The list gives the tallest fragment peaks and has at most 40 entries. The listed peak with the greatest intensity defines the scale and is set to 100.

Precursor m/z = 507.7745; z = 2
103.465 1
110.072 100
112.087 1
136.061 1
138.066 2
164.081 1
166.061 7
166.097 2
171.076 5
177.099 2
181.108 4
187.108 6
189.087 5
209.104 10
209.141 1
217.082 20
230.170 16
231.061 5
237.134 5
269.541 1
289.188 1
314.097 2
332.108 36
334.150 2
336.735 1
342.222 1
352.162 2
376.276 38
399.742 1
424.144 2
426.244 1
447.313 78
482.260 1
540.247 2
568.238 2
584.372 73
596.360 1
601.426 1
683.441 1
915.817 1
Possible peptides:
#1 TDDVHAK(tmt) (0.95)
Mass error: -0.0 ppm
Explained intensity: 90%
Cleavages seen: 5 of 6
Organism: Homo sapiens
Residues the ladder does not order: T1-D2
What each peak is: 376.276 (y1), 447.313 (y2), 584.372 (y3), 683.441 (y4), 342.222 (y4(2+)), 399.742 (y5(2+)), 217.082 (b2), 332.108 (b3), 568.238 (b5), 314.097 (b3-H2O), 189.087 (a2), 181.108 (internal HA-CO), 209.104 (internal HA), 209.141 (internal VH-CO), 231.061 (internal DD), 237.134 (internal VH), 352.162 (internal DVH), 110.072 (imm H), 230.170 (cleaved tag)

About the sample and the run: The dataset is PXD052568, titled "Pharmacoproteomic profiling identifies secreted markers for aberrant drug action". The sample analysed here came from Homo sapiens. The enzyme used for digestion was trypsin.